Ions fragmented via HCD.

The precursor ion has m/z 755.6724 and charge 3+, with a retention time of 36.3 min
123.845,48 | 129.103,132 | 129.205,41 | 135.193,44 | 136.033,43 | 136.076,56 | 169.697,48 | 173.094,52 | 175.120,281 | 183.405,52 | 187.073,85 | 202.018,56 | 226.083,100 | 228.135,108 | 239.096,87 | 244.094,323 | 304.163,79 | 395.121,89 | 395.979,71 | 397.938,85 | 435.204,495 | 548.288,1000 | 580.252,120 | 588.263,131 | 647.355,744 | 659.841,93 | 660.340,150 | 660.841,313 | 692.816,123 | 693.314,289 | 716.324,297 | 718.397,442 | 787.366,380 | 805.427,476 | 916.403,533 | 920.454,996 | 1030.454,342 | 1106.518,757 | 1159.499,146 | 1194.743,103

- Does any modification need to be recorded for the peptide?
  Modifications to report: none.

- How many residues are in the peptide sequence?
  It contains 20 residues.

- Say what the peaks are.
  y1 +R (175.120); y2 +E (304.163); y3 +M (435.204); y4 +L (548.288); y5 +V (647.355); y6 +A (718.397); y7 +S (805.427); y8 +D (920.454); y10 +GE (1106.518); b3^2+ +KSE (173.094); b5 +QD (588.263); b6 +Q (716.324); b7 +A (787.366); b8 +E (916.403); b9 +N (1030.454); b10 +E (1159.499); b10^2+ (580.252); internal-EG (187.073); internal-QD (244.094)

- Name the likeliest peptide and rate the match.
  KSEQDQAENEGEDSAVLMER
Reliability: firm, 99%

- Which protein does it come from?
  Eukaryotic translation initiation factor 3 subunit C-like protein (EIF3CL, B5ME19), residues 532 to 551; number of other genes with the same peptide: 1.

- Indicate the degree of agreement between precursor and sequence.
  Taking 755.6694 as the calculated m/z, the error equals +4.0 ppm.

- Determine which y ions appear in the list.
  y1, y2, y3, y4, y5, y6, y7, y8 and y10.

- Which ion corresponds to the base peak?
  m/z 548.288 is assigned as y4, that is, the last 4 residues (LMER), charge 1+.